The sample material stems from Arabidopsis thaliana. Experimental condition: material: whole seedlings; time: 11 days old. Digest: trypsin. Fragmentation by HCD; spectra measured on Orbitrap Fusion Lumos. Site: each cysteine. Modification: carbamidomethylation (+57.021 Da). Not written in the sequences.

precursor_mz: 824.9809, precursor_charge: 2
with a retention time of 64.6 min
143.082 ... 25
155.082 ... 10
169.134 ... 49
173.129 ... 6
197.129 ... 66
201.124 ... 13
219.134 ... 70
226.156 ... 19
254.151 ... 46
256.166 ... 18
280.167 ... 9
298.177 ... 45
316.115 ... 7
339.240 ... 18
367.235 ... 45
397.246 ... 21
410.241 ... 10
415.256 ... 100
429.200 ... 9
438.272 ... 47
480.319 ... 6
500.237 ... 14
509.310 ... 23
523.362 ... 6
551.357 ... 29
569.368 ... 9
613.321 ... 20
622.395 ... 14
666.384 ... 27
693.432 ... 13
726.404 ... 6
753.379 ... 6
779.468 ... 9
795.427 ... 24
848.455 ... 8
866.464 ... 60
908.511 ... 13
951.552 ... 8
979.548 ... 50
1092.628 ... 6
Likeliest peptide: [Carbamyl]-VLPGVIALDEAIPVTV, 90%
Molecular formula: C76H129N17O23
Source protein: Phosphoglycerate kinase 1, chloroplastic (PGK1, Q9LD57)
Position in protein: 466-481
Taxon: Arabidopsis thaliana
Observed mass: 1647.947 Da
Peak labels: b1+ at 143.082, y2-H2O+ at 201.124, y2+ at 219.134, internal PGV at 254.151, b2+ at 256.166, internal PVT-H2O at 280.167, internal PVT at 298.177, internal DEA at 316.115, internal LPGV at 367.235, y4-H2O+ at 397.246, b4+ at 410.241, y4+ at 415.256, internal ALDE at 429.200, internal PGVIA at 438.272, b5+ at 509.310, internal PGVIAL at 551.357, b6+ at 622.395, b7+ at 693.432